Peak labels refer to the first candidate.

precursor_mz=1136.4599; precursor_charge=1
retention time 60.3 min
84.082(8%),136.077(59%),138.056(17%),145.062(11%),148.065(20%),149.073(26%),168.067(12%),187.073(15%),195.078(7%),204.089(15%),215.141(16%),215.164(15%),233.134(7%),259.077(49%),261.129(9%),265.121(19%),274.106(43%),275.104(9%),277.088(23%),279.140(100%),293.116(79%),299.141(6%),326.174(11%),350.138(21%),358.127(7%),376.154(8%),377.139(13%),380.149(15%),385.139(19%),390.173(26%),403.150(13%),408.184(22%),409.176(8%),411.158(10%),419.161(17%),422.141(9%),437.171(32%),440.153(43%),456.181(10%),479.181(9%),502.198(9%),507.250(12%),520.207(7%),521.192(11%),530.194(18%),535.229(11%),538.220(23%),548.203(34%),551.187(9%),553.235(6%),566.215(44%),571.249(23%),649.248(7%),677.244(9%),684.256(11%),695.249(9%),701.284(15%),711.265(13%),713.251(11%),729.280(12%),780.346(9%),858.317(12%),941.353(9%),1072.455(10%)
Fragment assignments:
279.140,y2+ +M(ox)L
408.184,y3+ +E
571.249,y4+ +Y
293.116,b2+ +YE
380.149,b3+ +S
437.171,b4+ +G
566.215,b5+ +E
729.280,b6+ +Y
858.317,b7+ +E
215.141,y2-CH4SO+
261.129,y2-H2O+
390.173,y3-H2O+
507.250,y4-CH4SO+
553.235,y4-H2O+
780.346,y7-CH4SO+
419.161,b4-H2O+
548.203,b5-H2O+
711.265,b6-H2O+
941.353,b8-CH4SO+
265.121,a2+
409.176,a4+
538.220,a5+
701.284,a6+
1072.455,precursor-CH4SO+
145.062,int(SG)
187.073,int(GE)
259.077,int(EM(ox)-H2O)
274.106,int(ESG)
277.088,int(EM(ox))
350.138,int(GEY)
403.150,int(ESGE)
422.141,int(YEM(ox)-H2O)
440.153,int(YEM(ox))
479.181,int(GEYE)
136.077,immonium Y
275.104,int(ESG) 13C
Proposed sequence: YESGEYEM(ox)L
Chance of being right: 99%
Other possibilities: none close
PTMs: oxidation on M8
Chemical formula: C49H69N9O20S
Monoisotopic mass: 1135.4380 Da
Mass error: +12.9 ppm
Cleavages seen: 6 of 8
Protein match: Dynactin subunit 2 (DCTN2, Q13561)
Taxon: Homo sapiens
Order taken from the database: Y1-E2, M8-L9

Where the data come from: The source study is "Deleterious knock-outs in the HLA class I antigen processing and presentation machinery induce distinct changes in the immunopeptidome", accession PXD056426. Species sampled: Homo sapiens. Proteolytic digestion was not part of the sample preparation. Acquisition: HCD on Q Exactive HF.